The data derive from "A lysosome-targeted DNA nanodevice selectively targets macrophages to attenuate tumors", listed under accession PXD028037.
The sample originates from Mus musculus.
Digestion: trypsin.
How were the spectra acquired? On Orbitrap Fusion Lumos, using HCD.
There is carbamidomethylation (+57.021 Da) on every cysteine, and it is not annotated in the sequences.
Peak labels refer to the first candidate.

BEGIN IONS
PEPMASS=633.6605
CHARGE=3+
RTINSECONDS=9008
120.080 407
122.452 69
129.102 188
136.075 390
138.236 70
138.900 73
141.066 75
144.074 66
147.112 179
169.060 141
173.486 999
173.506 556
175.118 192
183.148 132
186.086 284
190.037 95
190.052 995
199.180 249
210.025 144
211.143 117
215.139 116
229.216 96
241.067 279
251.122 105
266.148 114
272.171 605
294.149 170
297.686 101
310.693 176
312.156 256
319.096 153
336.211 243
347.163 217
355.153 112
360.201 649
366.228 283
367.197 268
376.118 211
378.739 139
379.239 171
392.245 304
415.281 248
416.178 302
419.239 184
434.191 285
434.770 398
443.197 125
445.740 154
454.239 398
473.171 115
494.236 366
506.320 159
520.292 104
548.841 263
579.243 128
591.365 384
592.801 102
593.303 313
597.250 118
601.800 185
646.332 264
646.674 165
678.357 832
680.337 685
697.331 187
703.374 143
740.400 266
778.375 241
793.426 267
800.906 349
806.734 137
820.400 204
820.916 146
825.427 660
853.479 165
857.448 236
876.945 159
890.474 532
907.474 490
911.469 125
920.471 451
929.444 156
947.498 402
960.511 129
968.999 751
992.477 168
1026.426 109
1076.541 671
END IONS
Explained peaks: 147.112 = y1 | 697.331 = y5 | 907.474 = y7 | 454.239 = y7(2+) | 800.906 = y14(2+) | 857.448 = y15(2+) | 186.086 = b2 | 778.375 = b8 | 129.102 = y1-H2O | 169.060 = b2-NH3 | 136.075 = imm Y
Peptide call: ANLGGTEILTPLCNIYK plus a sodium ion in place of a proton (+21.982 Da), site not determined - possible